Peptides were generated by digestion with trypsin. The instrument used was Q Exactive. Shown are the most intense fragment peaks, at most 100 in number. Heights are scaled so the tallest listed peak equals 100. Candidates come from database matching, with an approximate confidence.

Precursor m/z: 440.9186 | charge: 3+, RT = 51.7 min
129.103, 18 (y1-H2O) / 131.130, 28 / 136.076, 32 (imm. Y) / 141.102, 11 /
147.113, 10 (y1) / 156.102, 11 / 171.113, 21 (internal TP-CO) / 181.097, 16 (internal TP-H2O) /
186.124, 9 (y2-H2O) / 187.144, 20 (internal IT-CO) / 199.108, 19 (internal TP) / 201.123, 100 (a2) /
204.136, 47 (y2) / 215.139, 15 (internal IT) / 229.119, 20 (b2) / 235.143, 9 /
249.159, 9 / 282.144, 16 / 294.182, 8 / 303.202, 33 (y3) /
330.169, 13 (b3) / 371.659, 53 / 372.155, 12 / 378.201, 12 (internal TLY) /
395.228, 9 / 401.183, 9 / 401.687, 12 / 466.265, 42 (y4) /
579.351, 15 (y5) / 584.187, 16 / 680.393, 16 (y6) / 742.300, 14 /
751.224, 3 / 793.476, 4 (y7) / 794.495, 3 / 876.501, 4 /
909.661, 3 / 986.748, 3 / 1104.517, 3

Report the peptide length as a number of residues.
Length: 12 residues.

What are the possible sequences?
#1 DITPTLTLYVGK | very strong

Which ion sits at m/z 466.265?
The signal at m/z 466.265 is annotated y4: the last 4 residues (YVGK), charge 1+.

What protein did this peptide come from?
Haptoglobin (Hp, Q61646), residues 157 to 168.

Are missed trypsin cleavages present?
There are none.